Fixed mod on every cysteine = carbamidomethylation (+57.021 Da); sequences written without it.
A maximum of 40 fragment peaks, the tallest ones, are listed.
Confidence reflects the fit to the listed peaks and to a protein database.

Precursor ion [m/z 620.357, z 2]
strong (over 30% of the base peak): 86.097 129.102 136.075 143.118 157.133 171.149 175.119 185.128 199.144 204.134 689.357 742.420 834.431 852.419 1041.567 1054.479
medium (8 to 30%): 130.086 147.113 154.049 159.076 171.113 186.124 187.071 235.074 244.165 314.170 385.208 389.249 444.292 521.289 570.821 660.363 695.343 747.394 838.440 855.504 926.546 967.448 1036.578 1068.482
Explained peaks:
86.10 → immonium L/I
171.15 → a2
157.13 → int AL-CO
204.13 → y2
143.12 → int LG-CO
185.13 → int AL
1041.57 → y10
742.42 → y7
129.10 → y1-H2O
199.14 → b2
314.17 → b3
1036.58 → b10
171.11 → int LG
855.50 → y8
521.29 → y10²⁺
926.55 → y9
147.11 → y1
385.21 → b4
159.08 → int DA-CO
187.07 → int DA
570.82 → y11²⁺
186.12 → y2-H2O
130.09 → y1-NH3
Peptide call: VVDALGRPIDGK
Estimated confidence: 0.99
Lower-ranked matches: nothing close
PTMs: none; Chemical formula: C54H94N16O17; Calculated mass: 1238.6983 Da; Matched intensity: 66%; Observed mass: 1238.699 Da

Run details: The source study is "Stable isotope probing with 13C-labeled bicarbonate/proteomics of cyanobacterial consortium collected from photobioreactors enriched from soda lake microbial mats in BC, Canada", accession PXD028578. This sample is of Phormidium sp. OSCR origin. Experimental condition: material: cell pellet; treatment: 13C-bicarbonate (2% 13C); setting: stirred photobioreactor, 16:8 h light:dark. Peptides were produced with trypsin as the protease. MS2 spectra: HCD, acquired on Q Exactive.